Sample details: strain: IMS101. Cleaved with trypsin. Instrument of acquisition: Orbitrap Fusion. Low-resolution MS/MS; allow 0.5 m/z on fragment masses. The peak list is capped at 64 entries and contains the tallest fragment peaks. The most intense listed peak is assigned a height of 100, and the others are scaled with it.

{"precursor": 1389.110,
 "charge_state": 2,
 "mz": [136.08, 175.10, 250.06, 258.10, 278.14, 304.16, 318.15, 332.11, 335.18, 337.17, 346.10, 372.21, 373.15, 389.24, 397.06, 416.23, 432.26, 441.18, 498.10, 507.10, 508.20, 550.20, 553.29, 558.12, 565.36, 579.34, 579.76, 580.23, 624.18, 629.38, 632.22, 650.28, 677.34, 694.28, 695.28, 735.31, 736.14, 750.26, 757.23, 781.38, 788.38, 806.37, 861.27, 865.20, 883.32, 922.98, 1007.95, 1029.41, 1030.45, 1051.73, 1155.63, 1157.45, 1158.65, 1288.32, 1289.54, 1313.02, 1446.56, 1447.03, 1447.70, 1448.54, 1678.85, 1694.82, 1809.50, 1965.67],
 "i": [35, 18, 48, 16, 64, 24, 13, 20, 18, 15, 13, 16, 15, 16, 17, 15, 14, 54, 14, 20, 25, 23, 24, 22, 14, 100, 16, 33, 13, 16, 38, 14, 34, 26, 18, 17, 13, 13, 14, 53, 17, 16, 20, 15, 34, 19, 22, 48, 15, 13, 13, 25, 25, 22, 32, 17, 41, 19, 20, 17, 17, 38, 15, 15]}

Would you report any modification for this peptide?
No modification to report.

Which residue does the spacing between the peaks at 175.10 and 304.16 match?
Peak-to-peak difference 129.06; matches glutamate (E), residue mass 129.04.

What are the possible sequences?
NYYNGVTGVDTFGTMQFTSDFQER (99%)

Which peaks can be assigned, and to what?
136.08 imm. Y, 175.10 y1, 250.06 a2, 278.14 b2, 304.16 y2, 432.26 y3, 441.18 b3, 579.34 y4, 694.28 y5 or b6-NH3, 781.38 y6, 788.38 y13-H2O²⁺, 1029.41 y8, 1030.45 y8+i, 1157.45 y9, 1446.56 y12, 1694.82 y14

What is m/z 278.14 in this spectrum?
The signal at m/z 278.14 is annotated b2: the first 2 residues (NY), charge 1+.

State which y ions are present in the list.
y1, y2, y3, y4, y6, y8, y9, y12 and y14.

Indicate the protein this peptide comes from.
Nitrogenase protein alpha chain (nifD, O84929), residues 96 to 119.

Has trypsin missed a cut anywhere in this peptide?
Zero missed sites.